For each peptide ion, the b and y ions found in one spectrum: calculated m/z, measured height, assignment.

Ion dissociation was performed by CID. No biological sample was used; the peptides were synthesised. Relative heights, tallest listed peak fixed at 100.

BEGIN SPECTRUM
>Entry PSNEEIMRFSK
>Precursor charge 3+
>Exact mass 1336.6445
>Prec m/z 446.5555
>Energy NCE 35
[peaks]
910.482 / 2 [y7];
781.439 / 3 [y6];
670.304 / 3 [b6];
668.355 / 8 [y5];
620.803 / 100 [y10^2+];
596.277 / 6 [b10^2+];
577.287 / 45 [y9^2+];
557.220 / 14 [b5];
552.761 / 4 [b9^2+];
537.314 / 4 [y4];
520.266 / 10 [y8^2+];
479.227 / 4 [b8^2+];
455.744 / 7 [y7^2+];
428.178 / 7 [b4];
391.223 / 26 [y6^2+];
381.213 / 2 [y3];
334.681 / 2 [y5^2+];
299.135 / 2 [b3];
234.145 / 1 [y2];
185.092 / 5 [b2];
147.113 / 2 [y1]
END SPECTRUM

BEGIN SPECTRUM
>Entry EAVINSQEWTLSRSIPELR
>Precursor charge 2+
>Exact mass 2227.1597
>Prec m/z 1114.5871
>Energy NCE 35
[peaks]
1940.971 / 40 [b17];
1811.929 / 4 [b16];
1714.876 / 23 [b15];
1614.860 / 1 [y13];
1601.792 / 9 [b14];
1514.760 / 15 [b13];
1486.801 / 3 [y12];
1358.659 / 16 [b12];
1357.759 / 13 [y11];
1271.627 / 1 [b11];
1171.679 / 4 [y10];
1158.543 / 2 [b10];
1070.632 / 15 [y9];
1057.495 / 3 [b9];
1050.066 / 100 [y18^2+];
1027.531 / 3 [b18^2+];
1014.547 / 11 [y17^2+];
965.013 / 4 [y16^2+];
957.548 / 6 [y8];
908.471 / 7 [y15^2+];
906.468 / 2 [b16^2+];
871.416 / 4 [b8];
870.516 / 2 [y7];
857.942 / 1 [b15^2+];
851.450 / 13 [y14^2+];
807.934 / 7 [y13^2+];
801.400 / 3 [b14^2+];
757.884 / 7 [b13^2+];
743.904 / 7 [y12^2+];
742.373 / 3 [b7];
714.414 / 28 [y6];
627.382 / 13 [y5];
614.314 / 2 [b6];
535.819 / 2 [y9^2+];
527.282 / 1 [b5];
514.298 / 42 [y4];
417.246 / 1 [y3];
413.239 / 1 [b4]
END SPECTRUM

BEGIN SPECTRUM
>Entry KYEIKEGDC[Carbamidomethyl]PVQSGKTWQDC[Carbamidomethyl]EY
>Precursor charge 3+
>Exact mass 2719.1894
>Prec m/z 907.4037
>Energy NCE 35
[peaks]
1757.726 / 3 [y14];
1597.695 / 4 [y13];
1500.642 / 1 [y12];
1447.689 / 3 [b12];
1401.574 / 14 [y11];
1319.630 / 10 [b11];
1296.554 / 84 [y21^2+];
1273.515 / 41 [y10];
1270.065 / 26 [b21^2+];
1220.562 / 7 [b10];
1215.023 / 27 [y20^2+];
1205.544 / 52 [b20^2+];
1186.483 / 28 [y9];
1150.502 / 22 [y19^2+];
1129.462 / 9 [y8];
1125.528 / 100 [b19^2+];
1123.509 / 19 [b9];
1093.959 / 12 [y18^2+];
1068.015 / 84 [b18^2+];
1029.912 / 5 [y17^2+];
1003.986 / 52 [b17^2+];
1001.367 / 17 [y7];
965.391 / 12 [y16^2+];
963.478 / 45 [b8];
900.319 / 2 [y6];
879.367 / 59 [y14^2+];
860.422 / 38 [b15^2+];
848.451 / 12 [b7];
799.351 / 24 [y13^2+];
796.375 / 7 [b14^2+];
791.430 / 9 [b6];
767.864 / 25 [b13^2+];
750.825 / 8 [y12^2+];
724.348 / 42 [b12^2+];
714.240 / 10 [y5];
701.291 / 6 [y11^2+];
662.387 / 12 [b5];
660.319 / 42 [b11^2+];
637.261 / 5 [y10^2+];
610.784 / 7 [b10^2+];
593.745 / 2 [y9^2+];
586.181 / 8 [y4];
565.235 / 1 [y8^2+];
562.258 / 6 [b9^2+];
534.292 / 21 [b4];
482.243 / 5 [b8^2+];
471.154 / 16 [y3];
424.729 / 1 [b7^2+];
421.208 / 6 [b3];
311.124 / 2 [y2];
292.166 / 3 [b2]
END SPECTRUM

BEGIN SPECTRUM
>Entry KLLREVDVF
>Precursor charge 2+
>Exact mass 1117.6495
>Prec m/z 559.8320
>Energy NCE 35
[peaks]
990.562 / 21 [y8];
953.578 / 19 [b8];
877.478 / 21 [y7];
854.509 / 30 [b7];
764.394 / 9 [y6];
739.482 / 15 [b6];
640.414 / 4 [b5];
511.371 / 6 [b4];
495.785 / 3 [y8^2+];
479.250 / 2 [y4];
477.293 / 100 [b8^2+];
427.758 / 65 [b7^2+];
370.245 / 6 [b6^2+];
355.270 / 2 [b3];
265.155 / 8 [y2];
242.186 / 4 [b2];
166.086 / 4 [y1]
END SPECTRUM

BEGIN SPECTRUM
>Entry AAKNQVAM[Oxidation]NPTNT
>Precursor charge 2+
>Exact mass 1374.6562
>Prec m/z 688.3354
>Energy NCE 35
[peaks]
1142.562 / 19 [b11];
1105.494 / 13 [y10];
1041.515 / 3 [b10];
991.451 / 5 [y9];
944.462 / 45 [b9];
863.393 / 9 [y8];
830.419 / 43 [b8];
764.324 / 52 [y7];
683.383 / 2 [b7];
652.817 / 12 [y12^2+];
628.806 / 100 [b12^2+];
617.298 / 10 [y11^2+];
612.346 / 59 [b6];
571.785 / 14 [b11^2+];
546.252 / 28 [y5];
521.261 / 3 [b10^2+];
513.278 / 12 [b5];
472.735 / 2 [b9^2+];
432.209 / 40 [y4];
385.219 / 11 [b4];
342.195 / 3 [b7^2+];
335.156 / 5 [y3];
271.176 / 5 [b3];
234.108 / 6 [y2]
END SPECTRUM

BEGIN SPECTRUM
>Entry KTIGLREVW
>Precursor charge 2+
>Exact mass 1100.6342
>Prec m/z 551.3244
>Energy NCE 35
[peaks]
973.547 / 100 [y8];
897.552 / 20 [b8];
872.499 / 69 [y7];
798.483 / 8 [b7];
759.415 / 53 [y6];
702.393 / 9 [y5];
669.441 / 7 [b6];
589.309 / 11 [y4];
513.340 / 7 [b5];
449.279 / 70 [b8^2+];
436.753 / 2 [y7^2+];
400.255 / 7 [b4];
343.234 / 5 [b3];
304.166 / 6 [y2];
230.150 / 6 [b2];
205.097 / 13 [y1]
END SPECTRUM

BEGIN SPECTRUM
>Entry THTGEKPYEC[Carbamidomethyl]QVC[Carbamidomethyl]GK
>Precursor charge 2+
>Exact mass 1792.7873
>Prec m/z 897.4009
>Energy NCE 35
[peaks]
1590.667 / 3 [b13];
1555.688 / 17 [y13];
1454.640 / 22 [y12];
1430.637 / 33 [b12];
1331.568 / 6 [b11];
1268.576 / 31 [y10];
1203.510 / 6 [b10];
1140.481 / 97 [y9];
1043.428 / 25 [y8];
914.437 / 6 [b8];
880.365 / 67 [y7];
824.348 / 14 [b14^2+];
795.837 / 3 [b13^2+];
778.348 / 100 [y13^2+];
751.323 / 25 [y6];
727.824 / 3 [y12^2+];
715.822 / 8 [b12^2+];
654.321 / 50 [b6];
634.792 / 6 [y10^2+];
526.226 / 39 [b5];
463.233 / 3 [y4];
364.165 / 17 [y3];
340.162 / 17 [b3]
END SPECTRUM

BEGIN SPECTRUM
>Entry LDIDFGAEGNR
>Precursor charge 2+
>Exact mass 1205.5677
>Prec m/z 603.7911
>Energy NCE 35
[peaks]
1093.491 / 8 [y10];
1032.463 / 5 [b10];
978.464 / 41 [y9];
918.420 / 7 [b9];
865.380 / 95 [y8];
861.399 / 28 [b8];
750.353 / 100 [y7];
732.356 / 25 [b7];
661.319 / 13 [b6];
547.249 / 11 [y10^2+];
546.263 / 34 [y5];
489.736 / 52 [y9^2+];
475.226 / 48 [y4];
457.229 / 52 [b4];
433.194 / 5 [y8^2+];
375.680 / 5 [y7^2+];
346.183 / 56 [y3];
342.202 / 15 [b3];
302.146 / 3 [y6^2+];
289.162 / 5 [y2];
229.118 / 23 [b2];
175.119 / 3 [y1]
END SPECTRUM

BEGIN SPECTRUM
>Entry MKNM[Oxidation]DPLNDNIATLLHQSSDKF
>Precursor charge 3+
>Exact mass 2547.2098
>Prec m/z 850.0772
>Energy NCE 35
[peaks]
1700.835 / 2 [b15];
1474.667 / 4 [b13];
1473.770 / 8 [y13];
1373.619 / 2 [b12];
1359.727 / 3 [y12];
1302.582 / 4 [b11];
1246.643 / 20 [y11];
1209.092 / 1 [y21^2+];
1192.073 / 10 [b21^2+];
1189.498 / 5 [b10];
1175.605 / 18 [y10];
1145.044 / 58 [y20^2+];
1128.025 / 48 [b20^2+];
1088.023 / 17 [y19^2+];
1075.455 / 10 [b9];
1074.558 / 10 [y9];
1070.512 / 8 [b19^2+];
1026.996 / 10 [b18^2+];
1014.505 / 19 [y18^2+];
983.480 / 15 [b17^2+];
961.474 / 22 [y8];
960.428 / 3 [b8];
956.992 / 100 [y17^2+];
919.450 / 12 [b16^2+];
908.465 / 3 [y16^2+];
794.379 / 27 [b14^2+];
737.388 / 48 [y13^2+];
733.301 / 4 [b6];
711.331 / 12 [y6];
687.313 / 8 [b12^2+];
680.367 / 4 [y12^2+];
651.794 / 11 [b11^2+];
636.248 / 38 [b5];
623.825 / 5 [y11^2+];
595.252 / 6 [b10^2+];
588.306 / 4 [y10^2+];
583.272 / 14 [y5];
538.231 / 4 [b9^2+];
537.783 / 2 [y9^2+];
521.221 / 2 [b4];
496.240 / 3 [y4];
424.698 / 3 [y7^2+];
423.696 / 5 [b7^2+];
409.208 / 2 [y3];
374.186 / 2 [b3];
294.181 / 5 [y2];
260.143 / 2 [b2]
END SPECTRUM

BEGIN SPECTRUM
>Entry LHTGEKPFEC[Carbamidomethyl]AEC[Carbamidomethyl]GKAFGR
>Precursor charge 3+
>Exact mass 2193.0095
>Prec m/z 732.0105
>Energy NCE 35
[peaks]
1528.667 / 3 [y13];
1155.503 / 2 [y10];
1040.970 / 1 [y18^2+];
1039.521 / 2 [b9];
1010.456 / 2 [b18^2+];
995.473 / 3 [y9];
981.945 / 2 [b17^2+];
972.441 / 100 [y17^2+];
924.436 / 5 [y8];
921.917 / 42 [y16^2+];
910.478 / 1 [b8];
908.411 / 3 [b16^2+];
893.406 / 3 [y15^2+];
872.893 / 3 [b15^2+];
828.885 / 13 [y14^2+];
808.845 / 2 [b14^2+];
795.393 / 6 [y7];
780.334 / 2 [b13^2+];
764.837 / 12 [y13^2+];
716.311 / 8 [y12^2+];
700.319 / 15 [b12^2+];
666.357 / 4 [b6];
642.777 / 5 [y11^2+];
635.362 / 7 [y6];
600.279 / 2 [b10^2+];
578.341 / 8 [y5];
538.262 / 3 [b5];
520.264 / 2 [b9^2+];
498.240 / 2 [y9^2+];
450.246 / 5 [y4];
398.200 / 3 [y7^2+];
379.209 / 2 [y3];
352.198 / 3 [b3];
251.150 / 10 [b2]
END SPECTRUM

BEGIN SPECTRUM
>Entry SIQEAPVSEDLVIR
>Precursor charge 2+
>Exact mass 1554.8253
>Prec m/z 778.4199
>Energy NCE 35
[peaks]
1381.721 / 3 [b13];
1268.637 / 3 [b12];
1227.658 / 8 [y11];
1169.568 / 2 [b11];
1098.615 / 14 [y10];
1027.578 / 100 [y9];
930.525 / 2 [y8];
831.457 / 10 [y7];
812.415 / 1 [b8];
744.425 / 3 [y6];
725.383 / 7 [b7];
678.362 / 27 [y12^2+];
615.382 / 2 [y5];
529.262 / 22 [b5];
514.293 / 1 [y9^2+];
500.355 / 2 [y4];
458.225 / 5 [b4];
387.271 / 3 [y3];
329.182 / 9 [b3];
288.203 / 3 [y2]
END SPECTRUM